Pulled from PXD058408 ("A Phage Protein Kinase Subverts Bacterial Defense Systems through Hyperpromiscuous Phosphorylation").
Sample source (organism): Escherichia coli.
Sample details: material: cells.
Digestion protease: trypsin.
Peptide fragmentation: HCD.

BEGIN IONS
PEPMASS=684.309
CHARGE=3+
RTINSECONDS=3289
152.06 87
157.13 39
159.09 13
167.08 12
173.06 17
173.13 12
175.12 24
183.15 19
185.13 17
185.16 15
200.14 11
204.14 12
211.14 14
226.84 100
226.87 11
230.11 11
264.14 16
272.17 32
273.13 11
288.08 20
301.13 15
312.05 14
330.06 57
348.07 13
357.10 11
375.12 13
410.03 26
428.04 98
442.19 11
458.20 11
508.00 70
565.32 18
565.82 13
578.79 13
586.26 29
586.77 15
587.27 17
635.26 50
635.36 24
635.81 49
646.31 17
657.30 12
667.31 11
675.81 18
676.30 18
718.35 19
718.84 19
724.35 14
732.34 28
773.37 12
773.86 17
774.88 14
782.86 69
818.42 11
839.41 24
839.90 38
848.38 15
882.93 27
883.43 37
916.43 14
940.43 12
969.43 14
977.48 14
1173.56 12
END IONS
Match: NGDSLTLRPEGTAGC[+305.0682]VR (confidence 30%)
Observed mass: 2049.905 Da
Matched peaks: y(1)+ +R at 175.12 | y(10)++ at 675.81 | y(11)++ +L at 732.34 | y(12)++ +T at 782.86 | y(13)++ +L at 839.41 | y(14)++ +S at 882.93 | y(15)++ +D at 940.43 | y(12)-H2O++ at 773.86 | b(4)-NH3+ at 357.10 | y(14)++ M+1 at 883.43